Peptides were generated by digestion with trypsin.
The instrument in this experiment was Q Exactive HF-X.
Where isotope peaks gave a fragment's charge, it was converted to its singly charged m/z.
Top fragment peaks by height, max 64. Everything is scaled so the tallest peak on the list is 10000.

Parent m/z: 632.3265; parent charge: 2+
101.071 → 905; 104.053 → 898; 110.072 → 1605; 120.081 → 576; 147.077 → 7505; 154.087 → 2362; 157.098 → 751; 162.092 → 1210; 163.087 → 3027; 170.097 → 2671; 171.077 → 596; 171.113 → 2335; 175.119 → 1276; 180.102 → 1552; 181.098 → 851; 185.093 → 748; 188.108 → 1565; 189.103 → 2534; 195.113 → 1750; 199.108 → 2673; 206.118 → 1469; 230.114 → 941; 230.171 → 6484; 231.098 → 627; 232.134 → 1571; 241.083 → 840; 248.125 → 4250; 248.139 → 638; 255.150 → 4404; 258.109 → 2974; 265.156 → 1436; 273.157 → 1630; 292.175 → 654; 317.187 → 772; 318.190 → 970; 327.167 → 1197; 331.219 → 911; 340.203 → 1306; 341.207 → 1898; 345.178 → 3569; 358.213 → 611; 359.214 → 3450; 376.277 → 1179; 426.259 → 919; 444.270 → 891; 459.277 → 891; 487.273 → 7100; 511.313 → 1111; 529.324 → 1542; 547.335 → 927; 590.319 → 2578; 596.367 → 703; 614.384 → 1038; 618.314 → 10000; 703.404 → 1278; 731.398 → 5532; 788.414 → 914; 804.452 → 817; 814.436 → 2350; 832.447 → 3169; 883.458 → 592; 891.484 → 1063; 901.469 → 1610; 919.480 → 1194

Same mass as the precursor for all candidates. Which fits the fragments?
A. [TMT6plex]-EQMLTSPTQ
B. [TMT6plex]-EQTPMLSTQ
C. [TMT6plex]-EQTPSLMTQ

(A)

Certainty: 0.99
Fragment ions: {"147.077": "y1", "248.125": "y2", "345.178": "y3", "359.214": "b1", "487.273": "b2", "618.314": "b3", "731.398": "b4", "832.447": "b5", "919.480": "b6", "230.114": "y2-H2O", "231.098": "y2-NH3", "327.167": "y3-H2O", "814.436": "b5-H2O", "901.469": "b6-H2O", "331.219": "a1", "459.277": "a2", "590.319": "a3", "703.404": "a4", "804.452": "a5", "891.484": "a6", "157.098": "int. SP-CO", "171.113": "int. PT-CO", "181.098": "int. PT-H2O", "185.093": "int. SP", "199.108": "int. PT", "101.071": "imm Q", "104.053": "imm M", "230.171": "intact tag"}